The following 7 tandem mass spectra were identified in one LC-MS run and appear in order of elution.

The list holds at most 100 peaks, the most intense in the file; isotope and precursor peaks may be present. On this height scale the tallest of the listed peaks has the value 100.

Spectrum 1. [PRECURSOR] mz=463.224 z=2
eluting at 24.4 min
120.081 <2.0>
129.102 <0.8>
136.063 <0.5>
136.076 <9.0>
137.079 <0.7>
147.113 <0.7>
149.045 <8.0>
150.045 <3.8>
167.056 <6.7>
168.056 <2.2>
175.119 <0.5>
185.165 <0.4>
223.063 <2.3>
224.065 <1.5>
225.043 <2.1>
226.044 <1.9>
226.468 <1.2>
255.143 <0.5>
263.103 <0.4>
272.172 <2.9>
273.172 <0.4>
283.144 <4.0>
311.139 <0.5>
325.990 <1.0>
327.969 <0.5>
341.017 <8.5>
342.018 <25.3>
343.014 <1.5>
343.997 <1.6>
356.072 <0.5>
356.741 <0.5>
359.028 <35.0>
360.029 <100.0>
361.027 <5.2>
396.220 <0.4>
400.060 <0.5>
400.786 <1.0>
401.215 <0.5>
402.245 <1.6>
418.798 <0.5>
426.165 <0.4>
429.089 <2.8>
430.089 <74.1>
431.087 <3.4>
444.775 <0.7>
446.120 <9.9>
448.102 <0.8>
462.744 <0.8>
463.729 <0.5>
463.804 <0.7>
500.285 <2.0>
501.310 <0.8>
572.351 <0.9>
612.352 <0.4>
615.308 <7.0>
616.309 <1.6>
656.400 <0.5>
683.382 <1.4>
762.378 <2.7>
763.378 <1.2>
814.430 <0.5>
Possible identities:
- YFDVEPR | 90%
Observed mass: 924.433 Da
Peaks accounted for:
175.119 → y1
272.172 → y2
401.215 → y3
500.285 → y4
615.308 → y5
762.378 → y6
311.139 → b2
426.165 → b3
255.143 → y2-NH3
283.144 → a2
120.081 → imm F
136.076 → imm Y
137.079 → imm Y 13C
273.172 → y2 13C
616.309 → y5 13C
763.378 → y6 13C
Probably mixed in: TRPTVGAMAVGVAR, charge 3, m/z 462.59; its peaks: y4 402.245, y5 501.310, y6 572.351, b7 683.382, b8 814.430

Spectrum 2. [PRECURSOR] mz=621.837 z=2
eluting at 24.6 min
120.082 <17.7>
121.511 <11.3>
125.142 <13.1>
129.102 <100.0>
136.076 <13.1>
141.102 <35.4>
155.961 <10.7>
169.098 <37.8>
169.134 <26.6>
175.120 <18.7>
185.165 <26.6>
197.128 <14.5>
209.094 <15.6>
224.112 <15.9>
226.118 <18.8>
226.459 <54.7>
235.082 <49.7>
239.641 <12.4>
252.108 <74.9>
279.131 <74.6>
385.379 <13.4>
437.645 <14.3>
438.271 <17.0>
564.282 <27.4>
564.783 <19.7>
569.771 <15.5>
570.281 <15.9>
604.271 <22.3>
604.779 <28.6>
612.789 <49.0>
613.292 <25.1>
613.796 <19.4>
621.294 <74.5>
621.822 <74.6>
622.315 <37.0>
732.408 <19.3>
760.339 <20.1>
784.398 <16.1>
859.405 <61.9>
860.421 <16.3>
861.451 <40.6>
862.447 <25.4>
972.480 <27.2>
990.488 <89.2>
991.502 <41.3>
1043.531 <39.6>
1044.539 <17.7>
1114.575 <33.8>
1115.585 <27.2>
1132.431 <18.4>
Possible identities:
- KAAIVMQYYR | 99%
Observed mass: 1241.659 Da
Peaks accounted for:
175.120 → y1
760.339 → y5
859.405 → y6
972.480 → y7
1043.531 → y8
1114.575 → y9
136.076 → imm Y
1044.539 → y8 13C
1115.585 → y9 13C

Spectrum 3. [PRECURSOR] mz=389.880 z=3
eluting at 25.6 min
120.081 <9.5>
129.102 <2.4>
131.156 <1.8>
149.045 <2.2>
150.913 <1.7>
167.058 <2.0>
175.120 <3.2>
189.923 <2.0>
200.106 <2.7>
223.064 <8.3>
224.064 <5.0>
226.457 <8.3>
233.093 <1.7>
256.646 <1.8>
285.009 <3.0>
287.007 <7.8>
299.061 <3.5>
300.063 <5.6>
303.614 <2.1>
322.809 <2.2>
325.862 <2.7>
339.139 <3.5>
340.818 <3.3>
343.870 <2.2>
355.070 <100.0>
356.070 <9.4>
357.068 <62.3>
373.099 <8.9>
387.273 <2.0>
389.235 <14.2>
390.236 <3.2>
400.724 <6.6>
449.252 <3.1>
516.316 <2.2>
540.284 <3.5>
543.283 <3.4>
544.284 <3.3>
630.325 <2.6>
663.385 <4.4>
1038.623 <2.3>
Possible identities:
- AQAPHFEVIR | 90%
Observed mass: 1166.618 Da
Peaks accounted for:
175.120 → y1
387.273 → y3
516.316 → y4
663.385 → y5
400.724 → y6++
449.252 → y7++
200.106 → b2
540.284 → y9-NH3++
120.081 → imm F

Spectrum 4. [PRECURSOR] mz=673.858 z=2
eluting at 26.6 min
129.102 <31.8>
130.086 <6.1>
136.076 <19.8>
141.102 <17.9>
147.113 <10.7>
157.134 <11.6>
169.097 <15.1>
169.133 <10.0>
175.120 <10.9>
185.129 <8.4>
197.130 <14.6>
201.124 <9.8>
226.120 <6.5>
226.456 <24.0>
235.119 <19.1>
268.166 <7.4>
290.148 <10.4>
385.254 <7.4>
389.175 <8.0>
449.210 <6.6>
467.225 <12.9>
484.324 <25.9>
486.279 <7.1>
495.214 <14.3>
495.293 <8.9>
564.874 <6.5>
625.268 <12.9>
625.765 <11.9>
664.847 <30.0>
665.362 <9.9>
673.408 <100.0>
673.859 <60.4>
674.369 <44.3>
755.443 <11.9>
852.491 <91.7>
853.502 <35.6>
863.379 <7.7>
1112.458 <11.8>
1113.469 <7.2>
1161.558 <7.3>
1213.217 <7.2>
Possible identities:
- EVEHPGVDVPLR | 90%
Observed mass: 1345.701 Da
Peaks accounted for:
175.120 → y1
385.254 → y3
484.324 → y4
755.443 → y7
852.491 → y8
495.214 → b4
863.379 → b8
486.279 → y9-H2O++
201.124 → a2
467.225 → a4
664.847 → precursor-H2O++
673.859 → precursor++
169.133 → int. VP-CO
197.130 → int. VP
235.119 → int. HP
853.502 → y8 13C

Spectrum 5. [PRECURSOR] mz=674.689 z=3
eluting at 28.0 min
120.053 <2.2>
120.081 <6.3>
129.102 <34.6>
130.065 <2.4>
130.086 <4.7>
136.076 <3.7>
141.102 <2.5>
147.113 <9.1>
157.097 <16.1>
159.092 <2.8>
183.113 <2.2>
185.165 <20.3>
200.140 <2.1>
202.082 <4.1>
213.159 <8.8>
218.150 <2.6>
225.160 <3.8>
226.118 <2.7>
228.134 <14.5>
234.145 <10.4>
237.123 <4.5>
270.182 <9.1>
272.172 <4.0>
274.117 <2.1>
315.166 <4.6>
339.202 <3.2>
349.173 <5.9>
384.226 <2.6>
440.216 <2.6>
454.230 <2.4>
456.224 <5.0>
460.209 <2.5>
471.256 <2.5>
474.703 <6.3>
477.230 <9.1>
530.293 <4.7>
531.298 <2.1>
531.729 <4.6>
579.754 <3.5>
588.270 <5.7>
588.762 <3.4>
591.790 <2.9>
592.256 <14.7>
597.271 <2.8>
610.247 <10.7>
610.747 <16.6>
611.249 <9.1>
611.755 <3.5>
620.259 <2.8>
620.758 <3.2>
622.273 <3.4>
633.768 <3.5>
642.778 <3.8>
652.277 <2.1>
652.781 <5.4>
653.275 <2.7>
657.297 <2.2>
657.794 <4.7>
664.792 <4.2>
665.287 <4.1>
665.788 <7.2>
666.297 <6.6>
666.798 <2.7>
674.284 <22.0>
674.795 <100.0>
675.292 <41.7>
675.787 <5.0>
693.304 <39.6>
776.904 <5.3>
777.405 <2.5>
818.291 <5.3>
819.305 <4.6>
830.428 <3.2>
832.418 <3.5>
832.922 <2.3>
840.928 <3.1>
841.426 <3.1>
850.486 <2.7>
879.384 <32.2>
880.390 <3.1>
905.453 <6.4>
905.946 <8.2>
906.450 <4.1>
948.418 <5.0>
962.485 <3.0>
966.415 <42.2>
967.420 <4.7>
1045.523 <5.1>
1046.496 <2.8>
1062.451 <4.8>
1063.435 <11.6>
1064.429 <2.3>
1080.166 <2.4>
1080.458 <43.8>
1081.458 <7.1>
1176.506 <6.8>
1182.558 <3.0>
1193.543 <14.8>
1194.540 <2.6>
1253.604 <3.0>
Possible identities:
- VLEQTVVAHGGTPSEADIAK | 90%
Observed mass: 2021.045 Da
Peaks accounted for:
147.113 → y1
218.150 → y2
830.428 → y8
1045.523 → y11
1182.558 → y12
591.790 → y12++
1253.604 → y13
776.904 → y16++
840.928 → y17++
905.453 → y18++
213.159 → b2
129.102 → y1-H2O
130.086 → y1-NH3
200.140 → y2-H2O
315.166 → y6-NH3++
832.418 → y17-NH3++
185.165 → a2
777.405 → y16++ 13C
832.922 → y17-NH3++ 13C
841.426 → y17++ 13C

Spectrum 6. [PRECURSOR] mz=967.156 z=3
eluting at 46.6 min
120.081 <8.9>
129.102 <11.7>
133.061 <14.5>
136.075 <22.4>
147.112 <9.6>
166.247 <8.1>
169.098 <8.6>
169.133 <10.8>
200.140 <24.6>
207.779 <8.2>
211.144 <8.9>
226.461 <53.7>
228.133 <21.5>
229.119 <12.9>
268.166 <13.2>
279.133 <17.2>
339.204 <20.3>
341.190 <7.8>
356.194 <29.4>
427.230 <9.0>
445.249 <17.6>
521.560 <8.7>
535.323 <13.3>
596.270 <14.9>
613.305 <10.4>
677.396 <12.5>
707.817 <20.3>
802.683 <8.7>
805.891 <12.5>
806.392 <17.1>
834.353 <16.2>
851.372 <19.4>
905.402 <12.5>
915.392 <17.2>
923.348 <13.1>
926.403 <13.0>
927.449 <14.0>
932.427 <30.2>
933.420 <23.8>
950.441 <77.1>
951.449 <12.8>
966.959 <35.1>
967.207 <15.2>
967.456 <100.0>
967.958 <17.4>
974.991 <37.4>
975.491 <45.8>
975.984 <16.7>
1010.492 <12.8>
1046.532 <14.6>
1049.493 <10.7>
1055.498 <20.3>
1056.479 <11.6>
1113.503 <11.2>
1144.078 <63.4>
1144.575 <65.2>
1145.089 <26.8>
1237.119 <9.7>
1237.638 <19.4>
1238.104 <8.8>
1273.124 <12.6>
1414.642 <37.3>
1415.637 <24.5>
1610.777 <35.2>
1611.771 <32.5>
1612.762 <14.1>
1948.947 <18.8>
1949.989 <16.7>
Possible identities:
- NLQAGEPVAAPLQPVPFDHTWADQAAR | 90%
Observed mass: 2898.446 Da
Peaks accounted for:
445.249 → y4
1055.498 → y9
1414.642 → y12
707.817 → y12++
1610.777 → y14
805.891 → y14++
1948.947 → y17
974.991 → y17++
1010.492 → y18++
1144.078 → y21++
1237.119 → y23++
228.133 → b2
356.194 → b3
427.230 → b4
613.305 → b6
596.270 → b6-NH3
200.140 → a2
268.166 → int. PVA
339.204 → int. PLQ
535.323 → int. PLQPV
120.081 → imm F
806.392 → y14++ 13C
975.491 → y17++ 13C
975.984 → y17++ 13C2
1144.575 → y21++ 13C
1415.637 → y12 13C
1611.771 → y14 13C
1612.762 → y14 13C2

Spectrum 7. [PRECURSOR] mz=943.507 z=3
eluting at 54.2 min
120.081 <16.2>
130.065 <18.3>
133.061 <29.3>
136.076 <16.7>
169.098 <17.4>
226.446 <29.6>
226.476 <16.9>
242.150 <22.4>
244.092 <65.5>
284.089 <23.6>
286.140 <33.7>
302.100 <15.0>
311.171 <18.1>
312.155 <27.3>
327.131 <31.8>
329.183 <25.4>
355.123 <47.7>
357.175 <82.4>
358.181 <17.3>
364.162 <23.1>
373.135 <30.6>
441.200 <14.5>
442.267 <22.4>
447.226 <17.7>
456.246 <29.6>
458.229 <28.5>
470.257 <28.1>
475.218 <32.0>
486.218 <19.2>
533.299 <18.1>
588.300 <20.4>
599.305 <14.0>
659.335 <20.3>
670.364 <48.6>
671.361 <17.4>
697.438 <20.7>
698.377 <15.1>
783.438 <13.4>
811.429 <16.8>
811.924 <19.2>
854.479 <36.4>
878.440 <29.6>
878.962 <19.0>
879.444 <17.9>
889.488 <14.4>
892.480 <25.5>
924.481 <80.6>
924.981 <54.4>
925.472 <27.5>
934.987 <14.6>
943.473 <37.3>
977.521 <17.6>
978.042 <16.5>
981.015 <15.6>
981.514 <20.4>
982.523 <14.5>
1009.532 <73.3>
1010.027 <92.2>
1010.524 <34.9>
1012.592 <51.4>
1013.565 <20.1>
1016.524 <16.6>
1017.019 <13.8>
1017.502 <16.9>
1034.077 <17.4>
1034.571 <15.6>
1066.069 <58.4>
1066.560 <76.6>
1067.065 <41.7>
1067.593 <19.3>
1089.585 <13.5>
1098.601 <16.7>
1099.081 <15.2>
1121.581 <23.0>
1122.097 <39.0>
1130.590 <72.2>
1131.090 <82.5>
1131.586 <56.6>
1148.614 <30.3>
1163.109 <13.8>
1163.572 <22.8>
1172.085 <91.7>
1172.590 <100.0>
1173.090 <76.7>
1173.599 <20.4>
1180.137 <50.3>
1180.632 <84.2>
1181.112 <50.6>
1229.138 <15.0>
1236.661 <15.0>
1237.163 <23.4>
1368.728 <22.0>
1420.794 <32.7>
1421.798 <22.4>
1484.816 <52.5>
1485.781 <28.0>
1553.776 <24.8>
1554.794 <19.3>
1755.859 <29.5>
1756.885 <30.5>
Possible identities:
- LDGALVELGLPEHPM[Oxidation]EVPAFPLLAQR | 90%
Observed mass: 2827.499 Da
Peaks accounted for:
697.438 → y6
1012.592 → y9
1484.816 → y13
811.429 → y14++
924.481 → y16++
981.015 → y17++
1009.532 → y18++
1066.069 → y19++
1130.590 → y20++
1180.137 → y21++
1236.661 → y22++
286.140 → b3
357.175 → b4
470.257 → b5
698.377 → b7
1420.794 → y13-CH4SO
892.480 → y16-CH4SO++
1034.077 → y19-CH4SO++
1121.581 → y20-H2O++
1122.097 → y20-NH3++
329.183 → a4
442.267 → a5
242.150 → int. GAL
244.092 → int. DGA
364.162 → int. PEH
120.081 → imm F
358.181 → b4 13C
811.924 → y14++ 13C
924.981 → y16++ 13C
981.514 → y17++ 13C
1010.027 → y18++ 13C
1010.524 → y18++ 13C2
1034.571 → y19-CH4SO++ 13C
1131.090 → y20++ 13C
1131.586 → y20++ 13C2
1180.632 → y21++ 13C
1237.163 → y22++ 13C
1421.798 → y13-CH4SO 13C

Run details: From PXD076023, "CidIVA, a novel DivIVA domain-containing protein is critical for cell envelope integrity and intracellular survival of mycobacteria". The sample: organism: Mycobacterium smegmatis; material: cell lysate immunoprecipitate; treatment: anti-FLAG pull-down; time: 12 h growth. The protease used was trypsin. Instrument: orbitrap, HCD.